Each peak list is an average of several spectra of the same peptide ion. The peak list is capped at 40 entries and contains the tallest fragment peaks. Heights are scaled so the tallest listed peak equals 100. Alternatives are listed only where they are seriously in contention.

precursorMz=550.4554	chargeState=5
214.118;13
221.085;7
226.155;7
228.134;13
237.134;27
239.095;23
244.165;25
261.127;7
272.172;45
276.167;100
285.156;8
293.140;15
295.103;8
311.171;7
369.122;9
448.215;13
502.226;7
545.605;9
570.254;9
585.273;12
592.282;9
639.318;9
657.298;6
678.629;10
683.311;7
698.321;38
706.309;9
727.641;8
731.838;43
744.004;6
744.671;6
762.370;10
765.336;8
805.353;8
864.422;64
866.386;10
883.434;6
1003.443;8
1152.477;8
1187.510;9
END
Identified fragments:
276.167	y2 +TR
448.215	y4 +GD
585.273	y5 +H
293.140	y5++
866.386	y8 +GSH
1003.443	y9 +H
502.226	y9++
683.311	y12++ +PHQ
731.838	y13++ +P
805.353	y14++ +M[Oxidation]
678.629	y18+++
727.641	y19+++ +M[Oxidation]
765.336	y20+++ +L
214.118	internal-NV
228.134	internal-LN
261.127	internal-LM[Oxidation]
285.156	internal-GLN
Top hit: AGLNVLM[Oxidation]TDAHM[Oxidation]PPHQHGSHHGDTR
How sure: 90%
Runners-up: none
Mods: oxidation on M7 and oxidation on M12
Molecular formula: C113H174N40O37S2
Calculated mass: 2747.2405 Da
Share of listed intensity explained: 45%
Backbone bonds with an ion: 11 of 24
Protein match: N-methyl-L-tryptophan oxidase (solA, P40874)
Position in protein: 24-48
Taxon: Escherichia coli
Stretches of unproven order: A1-V5, T8-H11, P14-Q16, G18-H20, G22-D23, T24-R25

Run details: The sample material stems from Escherichia coli. The fragments were produced by HCD.